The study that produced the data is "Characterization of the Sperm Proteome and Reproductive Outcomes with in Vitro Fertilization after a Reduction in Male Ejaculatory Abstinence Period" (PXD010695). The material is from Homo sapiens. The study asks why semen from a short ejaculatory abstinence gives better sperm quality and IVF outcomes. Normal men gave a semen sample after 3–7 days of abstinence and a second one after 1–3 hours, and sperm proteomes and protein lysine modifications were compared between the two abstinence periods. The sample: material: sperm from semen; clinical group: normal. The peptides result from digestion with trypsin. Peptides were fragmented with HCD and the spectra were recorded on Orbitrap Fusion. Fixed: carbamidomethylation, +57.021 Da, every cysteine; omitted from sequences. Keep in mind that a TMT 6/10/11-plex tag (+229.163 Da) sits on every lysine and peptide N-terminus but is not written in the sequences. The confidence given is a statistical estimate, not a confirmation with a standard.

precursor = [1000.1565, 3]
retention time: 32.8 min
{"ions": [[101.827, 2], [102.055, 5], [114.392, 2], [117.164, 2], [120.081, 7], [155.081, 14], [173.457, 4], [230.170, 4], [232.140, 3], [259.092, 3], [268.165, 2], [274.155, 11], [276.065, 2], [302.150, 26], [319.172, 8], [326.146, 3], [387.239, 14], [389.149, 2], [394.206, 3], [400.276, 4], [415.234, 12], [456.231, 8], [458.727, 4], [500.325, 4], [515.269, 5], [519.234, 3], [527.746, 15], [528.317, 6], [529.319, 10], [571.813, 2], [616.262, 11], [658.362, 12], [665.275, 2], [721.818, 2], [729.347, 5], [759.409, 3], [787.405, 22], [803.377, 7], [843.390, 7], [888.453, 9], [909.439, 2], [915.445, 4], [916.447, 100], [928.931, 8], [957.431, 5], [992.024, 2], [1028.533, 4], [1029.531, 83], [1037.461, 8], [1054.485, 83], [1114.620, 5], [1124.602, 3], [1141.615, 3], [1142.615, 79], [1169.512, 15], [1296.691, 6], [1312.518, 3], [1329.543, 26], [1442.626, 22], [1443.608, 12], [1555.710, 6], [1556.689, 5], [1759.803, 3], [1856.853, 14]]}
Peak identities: y2 +GR = 232.140, y3 +S = 319.172, y4 +H = 456.231, y5 +C = 616.262, y6 +L = 729.347, y7 +N = 843.390, y8 +N = 957.431, y9 +P = 1054.485, y9^2 = 527.746, y10 +D = 1169.512, y11 +C = 1329.543, y11^2 = 665.275, y12 +L = 1442.626, y12^2 = 721.818, y13 +I = 1555.710, y15 +GF = 1759.803, y16 +P = 1856.853, y16^2 = 928.931, b2 +GI = 400.276, b3 +E = 529.319, b4 +E = 658.362, b5 +E = 787.405, b6 +E = 916.447, b7 +I = 1029.531, b8 +L = 1142.615, b10 +PG = 1296.691, y3-17 = 302.150, y9-17 = 1037.461, y9-17^2 = 519.234, y11-17 = 1312.518, b8-18 = 1124.602, a5 = 759.409, a6 = 888.453, a8 = 1114.620, int(PG) = 155.081, int(EE) = 259.092, int(LPG) = 268.165, int(CD) = 276.065, int(PNN) = 326.146, int(LCD) = 389.149, int(LPGF) = 415.234, int(PGFIL) = 528.317, imm E = 102.055, imm F = 120.081, cleaved tag = 230.170
Putative peptide: GIEEEEILPGFILCDPNNLCHSGR (confidence 99%)
PTMs: only the fixed ones | Calculated mass: 2997.4527 Da | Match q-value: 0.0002 | Observed mass: 2997.448 Da